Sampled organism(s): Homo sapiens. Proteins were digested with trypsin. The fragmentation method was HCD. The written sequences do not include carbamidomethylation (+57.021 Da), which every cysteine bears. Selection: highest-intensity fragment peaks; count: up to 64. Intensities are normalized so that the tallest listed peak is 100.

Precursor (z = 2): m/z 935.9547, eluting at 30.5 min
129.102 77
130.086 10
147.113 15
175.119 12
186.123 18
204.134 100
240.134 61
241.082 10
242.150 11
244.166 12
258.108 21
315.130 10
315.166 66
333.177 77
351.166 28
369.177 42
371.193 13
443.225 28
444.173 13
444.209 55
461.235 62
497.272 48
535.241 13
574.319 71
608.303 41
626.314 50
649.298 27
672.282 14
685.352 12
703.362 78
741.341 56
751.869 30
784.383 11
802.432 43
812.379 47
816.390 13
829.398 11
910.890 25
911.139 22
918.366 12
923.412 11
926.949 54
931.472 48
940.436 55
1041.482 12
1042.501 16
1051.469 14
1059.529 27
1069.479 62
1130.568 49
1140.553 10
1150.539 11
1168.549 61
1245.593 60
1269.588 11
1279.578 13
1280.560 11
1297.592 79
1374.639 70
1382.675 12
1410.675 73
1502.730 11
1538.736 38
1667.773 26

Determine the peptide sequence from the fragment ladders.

Given a precursor m/z of 935.9547 and a charge of 2+, the neutral mass equals 1869.895 Da.

Reading the y ions from the C-terminus, with water plus a proton (19.018) as the start:
y1 147.113: +128.095 = K
y2 204.134: +57.021 = G
y3 333.177: +129.043 = E
y4 461.235: +128.058 = Q
y5 574.319: +113.084 = L/I
y6 703.362: +129.043 = E
y7 802.432: +99.070 = V
y8 931.472: +129.040 = E
y9 1059.529: +128.057 = Q
y10 1130.568: +71.039 = A
y11 1245.593: +115.025 = D
y12 1374.639: +129.046 = E
y13 1502.730: +128.091 = K
Subtract the last y ion from the whole peptide (MH+): 368.17 = an unassigned stretch

b-ion ladder, read starting at the N-terminus, from a single proton (1.007):
b? 240.134: +239.127 = an unassigned stretch
b? 369.177: +129.043 = E
b? 497.272: +128.095 = K
b? 626.314: +129.042 = E
b? 741.341: +115.027 = D
b? 812.379: +71.038 = A
b? 940.436: +128.057 = Q
b? 1069.479: +129.043 = E
b? 1168.549: +99.070 = V
b? 1297.592: +129.043 = E
b? 1410.675: +113.083 = L/I
b? 1538.736: +128.061 = Q
b? 1667.773: +129.037 = E
From the end of the b ladder to the whole peptide (MH+, less water): 185.12 = possibly G + K (order not shown)

These singly charged ions give only part of the sequence: [gap 239.127]EKEDAQEVELQEGK. L stands for leucine or isoleucine, which have the same mass.

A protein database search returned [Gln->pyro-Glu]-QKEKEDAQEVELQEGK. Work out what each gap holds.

[Gln->pyro-Glu]-QK accounts for the 239.127 gap (calc. 239.127).
Its calculated mass is 1869.896 Da, and the precursor gives 1869.895.

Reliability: 99%
Marked peaks: 129.102 is y1-H2O, 130.086 is y1-NH3, 147.113 is y1, 186.123 is y2-H2O, 204.134 is y2, 240.134 is b2, 242.150 is LQ internal, 258.108 is QE internal, 315.130 is DAQ internal, 315.166 is y3-H2O, 333.177 is y3, 351.166 is b3-H2O, 369.177 is b3, 371.193 is ELQ internal, 443.225 is y4-H2O, 444.173 is EDAQ internal, 444.209 is y4-NH3, 461.235 is y4, 497.272 is b4, 535.241 is b9^2, 574.319 is y5, 608.303 is b5-H2O, 626.314 is b5, 649.298 is b11^2, 685.352 is y6-H2O, 703.362 is y6, 741.341 is b6, 751.869 is y13^2, 784.383 is a7, 802.432 is y7, 812.379 is b7, 816.390 is y14^2, 923.412 is b8-NH3, 926.949 is precursor-H2O^2, 931.472 is y8, 940.436 is b8, 1041.482 is a9, 1042.501 is y9-NH3, 1051.469 is b9-H2O, 1059.529 is y9, 1069.479 is b9, 1130.568 is y10, 1140.553 is a10, 1150.539 is b10-H2O, 1168.549 is b10, 1245.593 is y11, 1269.588 is a11, 1279.578 is b11-H2O, 1280.560 is b11-NH3, 1297.592 is b11, 1374.639 is y12, 1382.675 is a12, 1410.675 is b12, 1502.730 is y13, 1538.736 is b13, 1667.773 is b14